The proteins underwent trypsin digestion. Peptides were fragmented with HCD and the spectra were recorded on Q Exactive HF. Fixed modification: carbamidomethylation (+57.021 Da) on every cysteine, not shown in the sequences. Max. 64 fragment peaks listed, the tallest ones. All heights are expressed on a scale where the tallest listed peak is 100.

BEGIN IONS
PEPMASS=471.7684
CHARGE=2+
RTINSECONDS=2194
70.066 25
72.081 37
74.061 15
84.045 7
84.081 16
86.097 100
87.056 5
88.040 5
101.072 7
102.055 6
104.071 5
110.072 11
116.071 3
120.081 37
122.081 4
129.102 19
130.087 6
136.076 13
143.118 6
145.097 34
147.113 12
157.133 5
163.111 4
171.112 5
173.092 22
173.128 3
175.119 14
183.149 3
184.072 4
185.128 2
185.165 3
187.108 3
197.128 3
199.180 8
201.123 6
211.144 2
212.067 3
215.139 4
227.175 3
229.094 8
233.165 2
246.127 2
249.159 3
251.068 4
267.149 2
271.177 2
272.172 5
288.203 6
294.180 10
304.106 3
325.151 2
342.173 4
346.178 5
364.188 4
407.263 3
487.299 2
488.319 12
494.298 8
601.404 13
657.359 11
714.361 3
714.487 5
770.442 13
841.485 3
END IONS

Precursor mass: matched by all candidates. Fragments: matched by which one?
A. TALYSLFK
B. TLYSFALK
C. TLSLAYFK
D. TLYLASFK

A

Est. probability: 0.99
Marked peaks:
74.061 → a1
84.081 → K-NH3 immonium
86.097 → L/I immonium
120.081 → F immonium
129.102 → y1-H2O
130.087 → y1-NH3
136.076 → Y immonium
145.097 → a2
147.113 → y1
157.133 → int(AL-CO)
173.092 → b2
173.128 → int(SL-CO)
185.128 → int(AL)
201.123 → int(SL)
294.180 → y2
346.178 → int(LYS-H2O)
364.188 → int(LYS)
407.263 → y3
494.298 → y4
657.359 → y5
770.442 → y6
841.485 → y7